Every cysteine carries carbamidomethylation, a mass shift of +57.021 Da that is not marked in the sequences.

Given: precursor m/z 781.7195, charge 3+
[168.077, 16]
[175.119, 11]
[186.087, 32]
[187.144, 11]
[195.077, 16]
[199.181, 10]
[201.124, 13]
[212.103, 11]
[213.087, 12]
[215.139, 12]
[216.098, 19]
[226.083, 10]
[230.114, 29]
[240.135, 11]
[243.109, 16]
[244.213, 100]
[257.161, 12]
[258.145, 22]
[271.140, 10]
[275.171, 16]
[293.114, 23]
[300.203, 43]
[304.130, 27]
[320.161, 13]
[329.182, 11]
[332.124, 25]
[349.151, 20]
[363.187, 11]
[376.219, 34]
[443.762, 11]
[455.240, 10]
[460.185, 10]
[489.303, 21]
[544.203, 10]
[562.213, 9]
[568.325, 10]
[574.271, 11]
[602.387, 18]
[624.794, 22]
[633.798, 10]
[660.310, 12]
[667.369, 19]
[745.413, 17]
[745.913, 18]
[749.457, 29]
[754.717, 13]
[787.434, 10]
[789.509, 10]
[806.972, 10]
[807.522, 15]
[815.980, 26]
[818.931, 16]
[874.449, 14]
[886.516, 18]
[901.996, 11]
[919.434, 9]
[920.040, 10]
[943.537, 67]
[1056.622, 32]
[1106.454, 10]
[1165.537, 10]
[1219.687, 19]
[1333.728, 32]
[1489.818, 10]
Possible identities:
* QGYETQM[Oxidation]GVNYLGHFLLTQK: very high
Modifications: oxidation on M7
Theoretical neutral mass: 2342.1365 Da
Mass error: +0.1 ppm
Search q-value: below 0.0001
Species: Entamoeba histolytica
Order taken from the database: Q1-G2, E4-Q6, G8-V9, Q19-K20
Fragment annotation: 168.077 b_2-H2O | 186.087 b_2 | 187.144 LT-CO internal | 212.103 TQ-H2O internal | 215.139 LT internal | 230.114 TQ internal | 257.161 y_2-H2O | 258.145 y_2-NH3 | 271.140 GVN internal | 275.171 y_2 | 293.114 YE internal | 332.124 b_3-NH3 | 349.151 b_3 | 376.219 y_3 | 443.762 y_7(2+) | 455.240 LGHF internal | 460.185 b_4-H2O | 489.303 y_4 | 562.213 b_5-NH3 | 602.387 y_5 | 667.369 y_11(2+) | 745.413 y_13(2+) | 745.913 y_13(2+)+i | 749.457 y_6 | 818.931 y_14(2+) | 874.449 y_15-NH3(2+) | 886.516 y_7 | 943.537 y_8 | 1056.622 y_9 | 1106.454 b_10-H2O | 1219.687 y_10 | 1333.728 y_11 | 1489.818 y_13

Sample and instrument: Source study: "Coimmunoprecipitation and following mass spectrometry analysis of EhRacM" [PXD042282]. Taxonomy: Entamoeba histolytica HM-1:IMSS. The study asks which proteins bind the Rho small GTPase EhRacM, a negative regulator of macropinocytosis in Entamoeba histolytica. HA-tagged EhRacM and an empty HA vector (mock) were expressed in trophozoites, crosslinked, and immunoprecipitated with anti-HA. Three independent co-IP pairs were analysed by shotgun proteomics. Conditions of this sample: strain: HM-1:IMSS; material: trophozoites; genotype: empty vector (pEhEx-HA mock); treatment: DSP crosslinking; medium: BIS medium; extract: anti-HA co-immunoprecipitation eluate. enzyme=trypsin. Data were collected on Orbitrap Fusion Lumos.